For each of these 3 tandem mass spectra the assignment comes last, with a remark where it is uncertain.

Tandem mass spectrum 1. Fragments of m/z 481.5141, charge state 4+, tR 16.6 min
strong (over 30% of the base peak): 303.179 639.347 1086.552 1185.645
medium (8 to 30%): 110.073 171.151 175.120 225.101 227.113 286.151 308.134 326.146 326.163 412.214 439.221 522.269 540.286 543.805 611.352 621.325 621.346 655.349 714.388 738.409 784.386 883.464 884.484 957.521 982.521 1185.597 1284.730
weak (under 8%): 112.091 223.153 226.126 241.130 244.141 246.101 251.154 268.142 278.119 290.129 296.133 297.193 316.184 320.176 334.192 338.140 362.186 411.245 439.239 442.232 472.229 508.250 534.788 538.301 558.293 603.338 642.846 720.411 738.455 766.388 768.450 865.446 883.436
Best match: TSHITVVVESRPAKDQR - very strong
Assigned peaks: 110.073 = Imm-H | 175.120 = y_1 | 244.141 = int SR | 286.151 = y_2-NH3 | 297.193 = int PAK | 303.179 = y_2 | 308.134 = b_3-H2O | 320.176 = b_6²⁺ | 326.146 = b_3 | 522.269 = b_5-H2O | 534.788 = y_9-H2O²⁺ | 540.286 = b_5 | 611.352 = a_6 | 621.346 = b_6-H2O | 639.347 = b_6 | 642.846 = y_11²⁺ | 714.388 = y_6 | 720.411 = b_7-H2O | 738.409 = b_7 | 957.521 = y_8 | 1086.552 = y_9 | 1185.645 = y_10

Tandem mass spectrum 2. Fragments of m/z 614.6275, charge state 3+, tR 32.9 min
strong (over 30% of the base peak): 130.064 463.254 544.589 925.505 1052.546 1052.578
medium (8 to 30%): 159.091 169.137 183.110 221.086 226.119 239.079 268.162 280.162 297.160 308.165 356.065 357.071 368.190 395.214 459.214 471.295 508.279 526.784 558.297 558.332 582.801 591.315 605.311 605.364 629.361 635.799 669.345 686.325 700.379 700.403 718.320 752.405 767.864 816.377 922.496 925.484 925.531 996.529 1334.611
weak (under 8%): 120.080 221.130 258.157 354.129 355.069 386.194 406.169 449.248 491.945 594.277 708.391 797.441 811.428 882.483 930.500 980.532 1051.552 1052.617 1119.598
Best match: [Gln->pyro-Glu]-QVPVTFEGGQM[Oxidation]PIHM[Oxidation]R - strong
Assigned peaks: 120.080 = Imm-F | 183.110 = a_2 | 258.157 = y_2-CH4SO | 280.162 = a_3 | 308.165 = b_3 | 395.214 = y_3-CH4SO | 459.214 = y_3 | 508.279 = b_5 | 594.277 = y_10²⁺ | 669.345 = y_5 | 686.325 = y_12-CH4SO²⁺ | 718.320 = y_12²⁺ | 767.864 = y_13²⁺ | 816.377 = y_6 | 1334.611 = y_11

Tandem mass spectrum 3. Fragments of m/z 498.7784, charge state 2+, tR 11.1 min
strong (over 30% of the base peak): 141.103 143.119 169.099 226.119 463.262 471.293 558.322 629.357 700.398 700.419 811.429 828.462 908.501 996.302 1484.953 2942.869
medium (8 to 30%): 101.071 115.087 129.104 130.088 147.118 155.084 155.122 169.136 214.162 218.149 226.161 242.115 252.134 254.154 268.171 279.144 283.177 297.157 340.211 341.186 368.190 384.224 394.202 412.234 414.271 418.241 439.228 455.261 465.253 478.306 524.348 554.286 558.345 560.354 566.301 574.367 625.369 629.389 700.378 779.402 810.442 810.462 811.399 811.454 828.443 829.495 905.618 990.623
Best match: unassigned

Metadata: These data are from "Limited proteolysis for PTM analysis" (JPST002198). A mycobacterial DNA-binding protein with a long lysine-rich intrinsically disordered region was analysed for post-translational modifications by limited trypsin proteolysis. The native mycobacterial protein was compared with a recombinant version expressed in E. coli, which lacked the lysine methylation. Enzyme: trypsin. The peptides were measured on TripleTOF 5600.